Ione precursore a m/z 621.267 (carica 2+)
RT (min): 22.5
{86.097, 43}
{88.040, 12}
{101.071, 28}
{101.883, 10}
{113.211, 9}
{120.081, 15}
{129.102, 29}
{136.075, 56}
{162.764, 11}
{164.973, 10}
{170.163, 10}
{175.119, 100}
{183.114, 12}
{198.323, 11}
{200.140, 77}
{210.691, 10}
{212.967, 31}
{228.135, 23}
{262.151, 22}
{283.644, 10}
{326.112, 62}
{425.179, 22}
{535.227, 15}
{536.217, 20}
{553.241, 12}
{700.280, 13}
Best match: NLQDAM[Oxidation]QVC[Trioxidation]R (confidence 90%)
From protein: T-complex protein 1 subunit gamma (CCT3, Q3T0K2); Position in protein: 390-399; Protein's organism: Bos taurus; Precursor neutral mass: 1240.519 Da
Labelled peaks:
y_1: 175.119
a_2: 200.140
y_2: 326.112
Imm-L/I: 86.097
Imm-Q: 101.071
b_2: 228.135
y_3: 425.179
y_4-NH3: 536.217
y_4-H2O: 535.227
y_5: 700.280
Imm-D: 88.040
y_4: 553.241

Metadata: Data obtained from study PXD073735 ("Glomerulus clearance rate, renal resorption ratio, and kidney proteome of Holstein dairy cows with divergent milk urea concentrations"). In terms of species, the sample is from Bos taurus. Recorded for this sample: strain: German Holstein; material: kidney cortex and medulla; medium: total mixed ration, 15% crude protein. Cleaved with trypsin. Recorded on Q Exactive HF.